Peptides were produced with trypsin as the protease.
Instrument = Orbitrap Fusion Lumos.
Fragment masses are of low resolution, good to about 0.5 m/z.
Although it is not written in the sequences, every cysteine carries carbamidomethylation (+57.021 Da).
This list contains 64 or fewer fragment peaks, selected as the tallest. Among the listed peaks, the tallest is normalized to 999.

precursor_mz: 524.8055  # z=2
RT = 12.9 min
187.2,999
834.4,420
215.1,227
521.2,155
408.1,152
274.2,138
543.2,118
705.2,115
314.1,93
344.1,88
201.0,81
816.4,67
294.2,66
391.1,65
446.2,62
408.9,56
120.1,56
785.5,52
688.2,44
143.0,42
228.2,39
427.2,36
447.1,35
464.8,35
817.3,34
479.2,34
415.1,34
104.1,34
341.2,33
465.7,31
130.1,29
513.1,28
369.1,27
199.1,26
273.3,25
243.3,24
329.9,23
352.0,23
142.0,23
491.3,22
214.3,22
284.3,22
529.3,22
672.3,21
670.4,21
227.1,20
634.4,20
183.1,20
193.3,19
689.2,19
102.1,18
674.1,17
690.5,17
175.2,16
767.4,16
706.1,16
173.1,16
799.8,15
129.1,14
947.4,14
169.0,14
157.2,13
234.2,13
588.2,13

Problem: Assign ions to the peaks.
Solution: 294.2: y2, 408.1: y3, 521.2: y4, 705.2: y6, 834.4: y7, 215.1: b2, 344.1: b3, 415.1: b4, 130.1: y1-NH3, 391.1: y3-NH3, 816.4: y7-H2O, 187.2: a2, 120.1: Imm-F, 706.1: y6 isotope

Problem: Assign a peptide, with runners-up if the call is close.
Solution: TLEAILNFK, near certain

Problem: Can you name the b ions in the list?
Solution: b2, b3 and b4.

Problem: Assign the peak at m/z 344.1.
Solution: The peak at m/z 344.1 is assigned to b3, which represents the first 3 residues (TLE), charge 1+.

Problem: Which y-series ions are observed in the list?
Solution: y2, y3, y4, y6 and y7.

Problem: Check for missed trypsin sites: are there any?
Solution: Missed cleavages: none.